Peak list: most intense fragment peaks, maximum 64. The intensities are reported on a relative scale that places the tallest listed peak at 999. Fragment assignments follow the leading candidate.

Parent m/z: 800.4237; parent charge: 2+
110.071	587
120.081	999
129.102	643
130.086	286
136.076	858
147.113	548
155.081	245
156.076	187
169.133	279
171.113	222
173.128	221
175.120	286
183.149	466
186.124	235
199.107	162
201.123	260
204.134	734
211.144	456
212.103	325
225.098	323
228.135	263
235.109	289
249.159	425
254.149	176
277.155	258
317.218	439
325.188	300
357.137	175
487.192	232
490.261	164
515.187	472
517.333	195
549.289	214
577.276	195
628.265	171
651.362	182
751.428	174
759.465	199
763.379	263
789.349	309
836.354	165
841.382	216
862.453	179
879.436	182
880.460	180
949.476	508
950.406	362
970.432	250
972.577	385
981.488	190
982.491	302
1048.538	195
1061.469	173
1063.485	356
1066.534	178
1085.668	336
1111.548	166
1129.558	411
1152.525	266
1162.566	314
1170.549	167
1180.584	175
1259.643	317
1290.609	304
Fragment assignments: y1+ at 147.113, y2+ at 204.134, y3+ at 317.218, y5+ at 517.333, y7+ at 759.465, y9+ at 972.577, y10+ at 1085.668, b4+ at 515.187, b5+ at 628.265, b7+ at 841.382, b8+ at 970.432, b10+ at 1170.549, y1-H2O+ at 129.102, y1-NH3+ at 130.086, y2-H2O+ at 186.124, b10-H2O+ at 1152.525, a2+ at 235.109, a4+ at 487.192, imm. H at 110.071, imm. F at 120.081
Candidate peptides: {"DFN[+0.9840]HINVELSLLGK": "95%"}
Mods: deamidation on N3
Formula: C72H114N18O23
Calculated monoisotopic mass: 1598.8304 Da
Neutral mass: 1598.833 Da

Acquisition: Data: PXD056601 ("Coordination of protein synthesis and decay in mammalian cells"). Species: Mus musculus. Protein cleavage by trypsin. Peptides were fragmented with HCD and the spectra were recorded on Orbitrap Exploris 480.